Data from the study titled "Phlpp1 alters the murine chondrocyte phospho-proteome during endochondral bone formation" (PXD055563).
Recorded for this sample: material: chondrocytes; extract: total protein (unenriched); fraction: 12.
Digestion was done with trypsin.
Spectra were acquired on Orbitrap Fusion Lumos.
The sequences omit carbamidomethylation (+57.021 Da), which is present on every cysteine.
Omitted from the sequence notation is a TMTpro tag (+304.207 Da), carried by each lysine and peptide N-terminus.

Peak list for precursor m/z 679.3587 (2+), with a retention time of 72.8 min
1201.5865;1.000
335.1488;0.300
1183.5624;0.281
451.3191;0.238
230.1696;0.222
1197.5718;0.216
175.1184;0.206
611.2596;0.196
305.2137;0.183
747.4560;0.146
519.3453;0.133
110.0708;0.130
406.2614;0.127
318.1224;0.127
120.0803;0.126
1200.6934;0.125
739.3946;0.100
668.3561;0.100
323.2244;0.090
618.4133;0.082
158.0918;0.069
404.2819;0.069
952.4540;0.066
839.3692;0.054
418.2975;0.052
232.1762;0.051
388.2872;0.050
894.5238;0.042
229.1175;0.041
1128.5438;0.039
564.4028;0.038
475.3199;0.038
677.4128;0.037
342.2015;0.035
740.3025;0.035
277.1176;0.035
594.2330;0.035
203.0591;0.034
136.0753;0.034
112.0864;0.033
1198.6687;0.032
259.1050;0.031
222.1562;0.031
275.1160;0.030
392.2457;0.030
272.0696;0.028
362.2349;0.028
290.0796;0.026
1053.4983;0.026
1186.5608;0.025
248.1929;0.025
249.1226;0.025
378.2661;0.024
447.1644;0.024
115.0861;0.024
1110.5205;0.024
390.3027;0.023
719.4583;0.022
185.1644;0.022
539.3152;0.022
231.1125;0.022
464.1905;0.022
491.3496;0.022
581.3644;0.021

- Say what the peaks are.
  - y1+ +R, 175.1184
- y2+ +C, 335.1488
- y3+ +E, 464.1905
- y4+ +F, 611.2596
- y5+ +E, 740.3025
- y6+ +V, 839.3692
- y7+ +I, 952.4540
- b1+ +T, 406.2614
- b2+ +I, 519.3453
- b3+ +V, 618.4133
- b4+ +E, 747.4560
- b5+ +F, 894.5238
- y1-NH3+, 158.0918
- y2-NH3+, 318.1224
- y3-NH3+, 447.1644
- y4-NH3+, 594.2330
- a1+, 378.2661
- a2+, 491.3496
- a4+, 719.4583
- int(IVE), 342.2015
- imm. R-NH3, 112.0864
- imm. F, 120.0803
- cleaved tag, 305.2137

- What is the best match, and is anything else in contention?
  TIVEFECR - near certain

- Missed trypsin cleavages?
  Zero missed sites.

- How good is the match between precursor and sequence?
  Theoretical m/z 679.3589; mass error -0.3 ppm.

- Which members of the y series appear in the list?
  y1, y2, y3, y4, y5, y6 and y7.